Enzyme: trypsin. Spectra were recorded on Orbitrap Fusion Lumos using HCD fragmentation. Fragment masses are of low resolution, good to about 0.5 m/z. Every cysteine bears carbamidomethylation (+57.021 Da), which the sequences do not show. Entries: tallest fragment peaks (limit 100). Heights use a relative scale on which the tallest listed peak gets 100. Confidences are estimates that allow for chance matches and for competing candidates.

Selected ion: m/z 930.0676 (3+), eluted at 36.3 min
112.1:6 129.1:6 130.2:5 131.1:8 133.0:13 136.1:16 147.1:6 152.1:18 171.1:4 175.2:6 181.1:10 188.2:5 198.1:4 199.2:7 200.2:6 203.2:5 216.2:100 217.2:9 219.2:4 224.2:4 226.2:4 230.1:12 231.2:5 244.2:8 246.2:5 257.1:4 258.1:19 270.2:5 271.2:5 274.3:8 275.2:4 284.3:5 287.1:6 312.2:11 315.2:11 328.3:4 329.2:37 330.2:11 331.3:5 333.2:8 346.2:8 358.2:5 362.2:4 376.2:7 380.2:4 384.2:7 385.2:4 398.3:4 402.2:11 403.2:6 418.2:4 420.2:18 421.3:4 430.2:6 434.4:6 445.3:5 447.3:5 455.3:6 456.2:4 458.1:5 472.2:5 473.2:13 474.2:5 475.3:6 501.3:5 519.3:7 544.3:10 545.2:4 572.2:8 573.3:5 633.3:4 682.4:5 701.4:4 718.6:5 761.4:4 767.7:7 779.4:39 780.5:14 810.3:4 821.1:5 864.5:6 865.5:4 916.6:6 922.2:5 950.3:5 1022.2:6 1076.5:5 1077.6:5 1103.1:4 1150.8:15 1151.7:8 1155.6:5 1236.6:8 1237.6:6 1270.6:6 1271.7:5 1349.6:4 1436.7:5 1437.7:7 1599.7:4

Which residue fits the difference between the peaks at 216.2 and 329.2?
The gap is 113.0, which matches leucine or isoleucine (L/I), residue mass 113.1.

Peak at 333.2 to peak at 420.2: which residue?
That is a gap of 87.0, so it matches serine (S) (residue mass 87.0).

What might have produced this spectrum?
SQLCPCGSAVEYSLCCHPYVSGEK
Probability: 0.99
Also possible: nothing close

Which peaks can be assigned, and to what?
147.1,y1
333.2,y3
420.2,y4
519.3,y5
682.4,y6
779.4,y7
916.6,y8
1076.5,y9
1236.6,y10
1349.6,y11
1436.7,y12
1599.7,y13
1022.2,y18++
1150.8,y20++
216.2,b2
329.2,b3
129.1,y1-H2O
258.1,y2-H2O
315.2,y3-H2O
501.3,y5-H2O
761.4,y7-H2O
198.1,b2-H2O
312.2,b3-NH3
402.2,y4-H2O or b7++
136.1,imm. Y
421.3,y4 M+1
780.5,y7 M+1
1237.6,y10 M+1

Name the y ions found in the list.
y1, y3, y4, y5, y6, y7, y8, y9, y10, y11, y12, y13, y18 and y20.

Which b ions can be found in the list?
b2 and b3.

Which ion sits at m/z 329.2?
Ion b3 is the peak at m/z 329.2: the first 3 residues (SQL), charge 1+.

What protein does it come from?
UPF0225 protein YchJ (ychJ, Q8XDB3), residues 2 to 25.